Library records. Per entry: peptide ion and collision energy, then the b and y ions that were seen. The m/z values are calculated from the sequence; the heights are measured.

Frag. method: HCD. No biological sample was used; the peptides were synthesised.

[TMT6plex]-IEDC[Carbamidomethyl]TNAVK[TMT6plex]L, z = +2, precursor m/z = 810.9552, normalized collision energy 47
[343.254,689] b1; [472.297,490] b2;
[489.360,490] y2; [587.324,999] b3;
[588.428,140] y3; [659.465,80] y4;
[747.354,200] b4; [773.508,60] y5;
[848.402,170] b5; [874.556,30] y6;
[962.445,380] b6; [1033.482,180] b7;
[1132.551,40] b8

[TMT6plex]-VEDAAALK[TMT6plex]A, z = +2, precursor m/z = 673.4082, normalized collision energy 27
[329.239,290] b1; [447.313,160] y2;
[458.281,240] b2; [560.397,80] y3;
[573.308,999] b3; [628.884,949] b8^2;
[631.434,130] y4; [644.345,130] b4;
[702.471,140] y5; [715.382,110] b5;
[773.508,829] y6; [786.419,130] b6;
[888.535,150] y7; [899.504,110] b7;
[1017.578,200] y8

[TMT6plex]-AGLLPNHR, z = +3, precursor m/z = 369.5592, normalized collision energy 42
[175.119,380] y1; [301.207,260] b1;
[312.178,100] y2; [358.229,999] b2;
[426.221,110] y3; [471.313,300] b3;
[523.274,210] y4; [584.397,10] b4

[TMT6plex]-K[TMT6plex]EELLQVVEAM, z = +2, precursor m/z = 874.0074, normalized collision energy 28
[150.058,30] y1; [221.095,30] y2;
[350.138,20] y3; [449.206,20] y4;
[536.344,50] b5^2; [587.428,10] b1;
[600.374,350] b6^2; [649.908,649] b7^2;
[676.333,10] y6; [699.442,659] b8^2;
[716.471,10] b2; [763.963,999] b9^2;
[799.482,569] b10^2; [845.513,10] b3;
[958.597,20] b4; [1071.681,40] b5;
[1199.740,40] b6; [1298.808,40] b7;
[1397.877,20] b8

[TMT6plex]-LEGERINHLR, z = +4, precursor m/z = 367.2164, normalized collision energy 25
[175.119,300] y1; [213.135,320] y3^2;
[270.168,40] y6^3; [288.203,739] y2;
[313.182,10] y7^3; [326.698,20] y5^2;
[332.190,330] y8^3; [343.254,599] b1;
[393.554,90] b8^3; [404.749,80] y6^2;
[407.735,220] b5^2; [425.262,130] y3;
[431.249,20] b9^3; [464.277,90] b6^2;
[469.270,100] y7^2; [472.297,280] b2;
[497.781,609] y8^2; [521.298,999] b7^2;
[529.318,60] b3; [539.305,70] y4;
[562.302,220] y9^2; [589.828,130] b8^2;
[652.389,20] y5; [658.361,40] b4

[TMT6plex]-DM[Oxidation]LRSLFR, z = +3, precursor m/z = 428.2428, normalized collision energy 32
[175.119,550] y1; [261.655,22] y4^2;
[322.187,281] y2; [339.706,79] y5^2;
[345.197,808] b1; [381.212,79] b4^2;
[396.248,247] y6^2; [424.729,67] b5^2;
[435.271,404] y3; [469.766,191] y7^2;
[481.271,191] b6^2; [492.233,292] b2;
[522.303,999] y4; [554.805,168] b7^2;
[605.317,67] b3

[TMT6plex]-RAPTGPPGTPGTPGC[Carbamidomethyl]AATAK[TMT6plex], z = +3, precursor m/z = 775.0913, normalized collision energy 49
[193.639,140] b1^2; [229.158,100] b2^2;
[277.684,40] b3^2; [328.208,60] b4^2;
[356.719,250] b5^2; [376.276,999] y1;
[386.271,729] b1; [405.245,779] b6^2;
[447.313,839] y2; [453.772,220] b7^2;
[457.308,210] b2; [482.282,240] b8^2;
[532.806,80] b9^2; [548.361,639] y3;
[619.398,460] y4; [655.409,130] b4;
[660.367,30] b12^2; [690.435,300] y5;
[712.430,420] b5; [809.483,40] b6;
[850.465,80] y6; [906.536,40] b7;
[907.487,200] y7; [963.557,160] b8;
[1004.540,140] y8; [1064.605,70] b9

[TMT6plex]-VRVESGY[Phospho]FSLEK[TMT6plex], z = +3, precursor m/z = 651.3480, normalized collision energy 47
[243.174,300] b2^2; [329.239,170] b1;
[357.229,160] b4^2; [376.276,999] y1;
[429.256,290] b6^2; [485.340,90] b2;
[505.318,470] y2; [550.771,220] b7^2;
[618.402,140] y3; [705.434,200] y4;
[713.451,80] b4; [852.503,50] y5;
[857.504,70] b6

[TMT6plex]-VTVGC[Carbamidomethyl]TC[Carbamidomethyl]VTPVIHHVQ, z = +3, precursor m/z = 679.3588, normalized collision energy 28
[147.076,80] y1; [246.145,40] y2;
[329.239,30] b1; [383.204,130] y3;
[415.238,430] y7^2; [430.286,40] b2;
[465.761,190] y8^2; [515.296,20] y9^2;
[520.263,180] y4; [529.355,160] b3;
[586.376,140] b4; [595.311,60] y10^2;
[633.347,130] y5; [645.835,20] y11^2;
[732.415,60] y6; [746.407,250] b5;
[827.436,20] b13^2; [829.468,999] y7;
[847.455,240] b6; [895.966,70] b14^2;
[930.516,420] y8; [945.500,30] b15^2;
[1007.485,250] b7; [1029.584,130] y9;
[1106.554,90] b8; [1189.615,50] y10;
[1207.601,130] b9